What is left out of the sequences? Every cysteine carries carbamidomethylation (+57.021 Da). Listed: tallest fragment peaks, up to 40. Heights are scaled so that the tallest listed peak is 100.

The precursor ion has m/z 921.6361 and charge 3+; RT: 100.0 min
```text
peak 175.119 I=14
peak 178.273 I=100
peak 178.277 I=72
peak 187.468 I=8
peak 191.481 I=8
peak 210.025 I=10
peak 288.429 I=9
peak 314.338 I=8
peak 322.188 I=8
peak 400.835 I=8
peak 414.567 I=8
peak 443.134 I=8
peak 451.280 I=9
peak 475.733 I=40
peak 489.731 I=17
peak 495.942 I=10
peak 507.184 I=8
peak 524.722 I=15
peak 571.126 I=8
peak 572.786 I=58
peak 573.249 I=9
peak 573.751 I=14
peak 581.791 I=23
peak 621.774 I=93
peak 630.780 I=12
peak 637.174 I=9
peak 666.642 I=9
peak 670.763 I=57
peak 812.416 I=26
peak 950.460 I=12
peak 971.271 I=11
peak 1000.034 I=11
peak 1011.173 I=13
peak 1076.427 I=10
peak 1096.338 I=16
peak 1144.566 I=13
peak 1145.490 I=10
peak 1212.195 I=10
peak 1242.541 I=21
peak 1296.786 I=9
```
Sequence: EEDDS[Phospho]DS[Phospho]ENELPPS[Phospho]S[Phospho]PQQHFR (75%)
Measured neutral mass: 2761.886 Da
What each peak is:
```text
peak 175.119 I=14 <y1>
peak 178.273 I=100 <n/a>
peak 178.277 I=72 <n/a>
peak 187.468 I=8 <n/a>
peak 191.481 I=8 <n/a>
peak 210.025 I=10 <n/a>
peak 288.429 I=9 <n/a>
peak 314.338 I=8 <n/a>
peak 322.188 I=8 <y2>
peak 400.835 I=8 <n/a>
peak 414.567 I=8 <n/a>
peak 443.134 I=8 <n/a>
peak 451.280 I=9 <n/a>
peak 475.733 I=40 <n/a>
peak 489.731 I=17 <n/a>
peak 495.942 I=10 <n/a>
peak 507.184 I=8 <n/a>
peak 524.722 I=15 <y8-H3PO4++>
peak 571.126 I=8 <n/a>
peak 572.786 I=58 <n/a>
peak 573.249 I=9 <y9-H3PO4++>
peak 573.751 I=14 <n/a>
peak 581.791 I=23 <n/a>
peak 621.774 I=93 <y10-H3PO4++>
peak 630.780 I=12 <n/a>
peak 637.174 I=9 <n/a>
peak 666.642 I=9 <n/a>
peak 670.763 I=57 <y10++>
peak 812.416 I=26 <y6>
peak 950.460 I=12 <n/a>
peak 971.271 I=11 <n/a>
peak 1000.034 I=11 <n/a>
peak 1011.173 I=13 <n/a>
peak 1076.427 I=10 <n/a>
peak 1096.338 I=16 <n/a>
peak 1144.566 I=13 <n/a>
peak 1145.490 I=10 <y9-H3PO4>
peak 1212.195 I=10 <n/a>
peak 1242.541 I=21 <y10-H3PO4>
peak 1296.786 I=9 <n/a>
```

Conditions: Origin (species): Saccharomyces cerevisiae. Sample details: run type: fraction series; material: purified MCM2-7 double hexamer-Sld3/Sld7 protein complex; treatment: BS3 crosslinking; dose: 5 mM BS3; extract: tryptic peptides, size exclusion enriched crosslinked peptides; fraction: SEC fraction 10. The proteins had been digested by trypsin. Data acquired on Orbitrap Fusion Lumos.